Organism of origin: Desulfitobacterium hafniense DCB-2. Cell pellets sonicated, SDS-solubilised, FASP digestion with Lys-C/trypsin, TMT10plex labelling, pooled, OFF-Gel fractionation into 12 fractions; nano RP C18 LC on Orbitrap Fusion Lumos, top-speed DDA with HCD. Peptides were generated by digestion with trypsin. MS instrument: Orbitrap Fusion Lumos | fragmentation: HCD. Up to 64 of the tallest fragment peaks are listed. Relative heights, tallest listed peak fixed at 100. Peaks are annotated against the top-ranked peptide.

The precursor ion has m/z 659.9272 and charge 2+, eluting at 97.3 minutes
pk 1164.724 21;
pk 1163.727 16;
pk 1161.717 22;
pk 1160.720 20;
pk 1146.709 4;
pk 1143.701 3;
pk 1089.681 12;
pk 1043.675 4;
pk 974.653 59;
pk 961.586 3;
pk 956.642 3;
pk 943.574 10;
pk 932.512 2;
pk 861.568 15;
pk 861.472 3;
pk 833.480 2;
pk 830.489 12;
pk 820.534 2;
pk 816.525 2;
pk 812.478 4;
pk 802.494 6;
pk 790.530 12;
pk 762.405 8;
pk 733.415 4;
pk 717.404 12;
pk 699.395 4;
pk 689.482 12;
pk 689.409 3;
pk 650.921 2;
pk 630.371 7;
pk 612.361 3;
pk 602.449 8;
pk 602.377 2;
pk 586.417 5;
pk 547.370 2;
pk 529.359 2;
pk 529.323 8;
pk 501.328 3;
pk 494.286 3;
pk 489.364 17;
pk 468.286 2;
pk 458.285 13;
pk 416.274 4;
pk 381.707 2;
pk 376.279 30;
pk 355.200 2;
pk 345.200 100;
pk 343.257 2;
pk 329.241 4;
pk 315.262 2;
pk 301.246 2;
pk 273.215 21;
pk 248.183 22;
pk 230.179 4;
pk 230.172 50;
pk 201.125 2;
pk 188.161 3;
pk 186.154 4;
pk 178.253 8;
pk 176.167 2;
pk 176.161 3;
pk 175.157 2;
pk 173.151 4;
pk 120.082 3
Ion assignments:
376.28	y1 +K(tmt)
489.36	y2 +L
602.45	y3 +L
689.48	y4 +S
790.53	y5 +T
861.57	y6 +A
974.65	y7 +L
345.20	b1 +(tmt)-N(deam)
458.29	b2 +L
529.32	b3 +A
630.37	b4 +T
717.40	b5 +S
830.49	b6 +L
943.57	b7 +L
956.64	y7-H2O
612.36	b4-H2O
699.40	b5-H2O
812.48	b6-H2O
501.33	a3
602.38	a4
689.41	a5
802.49	a6
650.92	parent-H2O++
201.13	int(SL)
230.17	cleaved tag
Top candidate: (tmt)-N(deam)LATSLLK(tmt)
Est. probability: 99%
Could also be: none found
Molecular formula: C54[13C]8H109N11[15N]2O17
Mass error: +9.5 ppm
Cleavages seen: 7 of 7
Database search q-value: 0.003
Organism: Desulfitobacterium hafniense
Observed mass: 1317.840 Da